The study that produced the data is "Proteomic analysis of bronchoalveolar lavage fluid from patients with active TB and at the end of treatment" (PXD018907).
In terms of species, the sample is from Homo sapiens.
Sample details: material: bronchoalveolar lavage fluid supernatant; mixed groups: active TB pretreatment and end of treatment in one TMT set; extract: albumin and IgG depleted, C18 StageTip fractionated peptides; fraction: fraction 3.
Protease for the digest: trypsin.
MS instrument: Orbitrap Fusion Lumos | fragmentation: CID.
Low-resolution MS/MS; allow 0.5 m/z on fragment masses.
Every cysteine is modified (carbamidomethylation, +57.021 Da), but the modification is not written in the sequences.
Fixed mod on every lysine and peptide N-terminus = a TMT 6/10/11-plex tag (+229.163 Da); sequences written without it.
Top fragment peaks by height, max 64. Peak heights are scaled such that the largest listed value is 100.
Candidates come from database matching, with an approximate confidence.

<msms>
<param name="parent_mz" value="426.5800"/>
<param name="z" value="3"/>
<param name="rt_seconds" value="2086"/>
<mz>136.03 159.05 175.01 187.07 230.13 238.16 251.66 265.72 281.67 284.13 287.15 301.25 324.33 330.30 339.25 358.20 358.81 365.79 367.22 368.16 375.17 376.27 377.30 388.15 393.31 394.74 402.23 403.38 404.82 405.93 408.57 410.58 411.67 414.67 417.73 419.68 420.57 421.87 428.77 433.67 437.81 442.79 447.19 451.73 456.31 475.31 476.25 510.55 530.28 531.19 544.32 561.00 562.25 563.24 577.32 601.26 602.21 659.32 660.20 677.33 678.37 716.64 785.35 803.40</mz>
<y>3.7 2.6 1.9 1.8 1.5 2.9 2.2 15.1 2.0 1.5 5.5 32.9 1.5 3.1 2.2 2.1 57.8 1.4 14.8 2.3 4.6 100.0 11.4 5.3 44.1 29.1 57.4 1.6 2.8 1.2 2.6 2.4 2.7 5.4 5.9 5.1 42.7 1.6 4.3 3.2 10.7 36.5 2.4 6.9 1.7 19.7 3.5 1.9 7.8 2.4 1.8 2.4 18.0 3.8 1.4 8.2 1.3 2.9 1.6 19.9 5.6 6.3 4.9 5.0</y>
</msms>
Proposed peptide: HYADSVK 99%
Modified residues: only the fixed ones
Elemental formula: C52[13C]8H94N12[15N]2O16
Theoretical neutral mass: 1276.7181 Da
Precursor mass error: +0.0 ppm
Explained intensity: 80%
Bond coverage: 6 of 6
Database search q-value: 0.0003
From protein: Probable non-functional immunoglobulin heavy variable 3-35 (IGHV3-35, A0A0C4DH35)
Order taken from the database: none
Explained peaks:
136.03  immonium Y
238.16  y2^2
265.72  b2^2
301.25  b3^2
358.20  y1-18
358.81  b4^2
367.22  b1
368.16  b1 13C
376.27  y1
377.30  y1 13C
393.31  b5-18^2
402.23  b5^2
420.57  precursor-18^3
442.79  b6-18^2
451.73  b6^2
475.31  y2
476.25  y2 13C
530.28  b2
531.19  b2 13C
562.25  y3
563.24  y3 13C
601.26  b3
602.21  b3 13C
659.32  y4-18
660.20  y4-18 13C
677.33  y4
678.37  y4 13C
785.35  b5-18
803.40  b5